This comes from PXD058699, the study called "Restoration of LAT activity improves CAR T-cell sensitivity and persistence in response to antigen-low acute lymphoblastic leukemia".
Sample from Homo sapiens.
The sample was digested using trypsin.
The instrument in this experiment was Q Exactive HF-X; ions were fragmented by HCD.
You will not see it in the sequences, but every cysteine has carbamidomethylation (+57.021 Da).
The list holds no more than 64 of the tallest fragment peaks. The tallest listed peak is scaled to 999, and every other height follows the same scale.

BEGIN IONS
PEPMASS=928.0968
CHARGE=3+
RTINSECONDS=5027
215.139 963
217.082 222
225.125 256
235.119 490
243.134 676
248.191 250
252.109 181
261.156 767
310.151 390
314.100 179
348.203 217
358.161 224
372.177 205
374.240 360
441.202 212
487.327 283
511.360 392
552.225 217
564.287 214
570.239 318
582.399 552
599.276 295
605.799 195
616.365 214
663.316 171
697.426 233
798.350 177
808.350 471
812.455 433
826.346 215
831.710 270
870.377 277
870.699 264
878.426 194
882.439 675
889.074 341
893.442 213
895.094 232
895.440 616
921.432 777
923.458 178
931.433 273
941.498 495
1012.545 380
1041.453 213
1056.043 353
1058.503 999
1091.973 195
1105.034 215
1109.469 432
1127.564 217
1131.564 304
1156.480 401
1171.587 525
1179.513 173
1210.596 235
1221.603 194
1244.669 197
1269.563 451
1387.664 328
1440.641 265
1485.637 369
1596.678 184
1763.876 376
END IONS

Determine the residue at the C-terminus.
R = arginine.

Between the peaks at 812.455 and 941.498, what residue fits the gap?
Peak-to-peak difference 129.043; matches glutamate (E), residue mass 129.043.

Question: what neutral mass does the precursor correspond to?
The calculation (m/z − 1.00728) × 3 returns 2781.269 Da.

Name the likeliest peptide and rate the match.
{"IEDSEPHIPLIDDT(ph)DAEDDAPTK(+4)R(+6)": "high"}

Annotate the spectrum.
a2 215.139, internal SE 217.082, b2-H2O 225.125, internal PH 235.119, b2 243.134, internal PHI 348.203, b3 358.161, y4 511.360, y10^2+ 564.287, y5 582.399, y11-H3PO4^2+ 605.799, y12-H3PO4^2+ 663.316, y6 697.426, b7 808.350, y7 812.455, y14^2+ 826.346, y16-H3PO4^2+ 882.439, a8 893.442, precursor-H3PO4^3+ 895.440, b8 921.432, y16^2+ 931.433, y8 941.498, y9 1012.545, y19-H3PO4^2+ 1056.043, y19^2+ 1105.034, y10 1127.564, b10 1131.564, y11-H3PO4 1210.596, y22-H3PO4^2+ 1221.603, b11 1244.669, y13-H3PO4 1440.641, y16-H3PO4 1763.876

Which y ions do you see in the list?
y4, y5, y6, y7, y8, y9, y10, y14, y16 and y19.

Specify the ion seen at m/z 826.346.
At m/z 826.346 the ion is y14^2+, which denotes the last 14 residues (IDDTDAEDDAPTKR), charge 2+.

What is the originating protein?
Plasma membrane calcium-transporting ATPase 1 (ATP2B1, P20020), residues 1152 to 1175.